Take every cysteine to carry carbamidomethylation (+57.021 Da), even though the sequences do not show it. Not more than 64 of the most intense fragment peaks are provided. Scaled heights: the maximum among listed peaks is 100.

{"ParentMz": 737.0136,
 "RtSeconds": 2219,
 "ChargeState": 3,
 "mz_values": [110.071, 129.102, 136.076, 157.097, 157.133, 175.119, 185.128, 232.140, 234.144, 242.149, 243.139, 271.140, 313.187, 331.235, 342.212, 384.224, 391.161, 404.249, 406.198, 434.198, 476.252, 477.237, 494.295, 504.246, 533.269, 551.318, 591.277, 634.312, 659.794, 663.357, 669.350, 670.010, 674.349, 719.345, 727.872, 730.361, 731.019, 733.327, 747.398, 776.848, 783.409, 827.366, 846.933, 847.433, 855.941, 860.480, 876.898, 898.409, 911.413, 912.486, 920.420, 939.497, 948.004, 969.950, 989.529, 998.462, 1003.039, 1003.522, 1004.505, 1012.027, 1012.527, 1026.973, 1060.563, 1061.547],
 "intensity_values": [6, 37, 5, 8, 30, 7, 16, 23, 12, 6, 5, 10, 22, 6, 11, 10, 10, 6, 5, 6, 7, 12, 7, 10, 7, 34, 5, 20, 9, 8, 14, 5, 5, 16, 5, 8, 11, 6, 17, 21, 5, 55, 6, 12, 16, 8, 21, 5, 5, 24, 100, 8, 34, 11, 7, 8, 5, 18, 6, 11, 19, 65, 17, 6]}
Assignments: {"a2": 129.102, "b2": 157.097, "y1": 175.119, "b4": 271.140, "internal VGGV": 313.187, "y4": 533.269, "y11++": 659.794, "y12++": 733.327, "y13++": 776.848, "y14++": 827.366, "y15++": 876.898, "y16-H2O++": 911.413, "y16++": 920.420, "y17++": 969.950, "y18++": 998.462, "y19++": 1026.973}
Potential peptides:
  GVGGVSVTSFPARCDGEEQTR 99%
Modified residues: only the fixed ones
Formula: C90H145N29O34S
Monoisotopic mass: 2208.0229 Da
Error: -1.8 ppm
Backbone bonds with an ion: 11 of 20
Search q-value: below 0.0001

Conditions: Species in the dataset: Homo sapiens and Mus musculus. Protease for the digest: trypsin. Frag. method: HCD.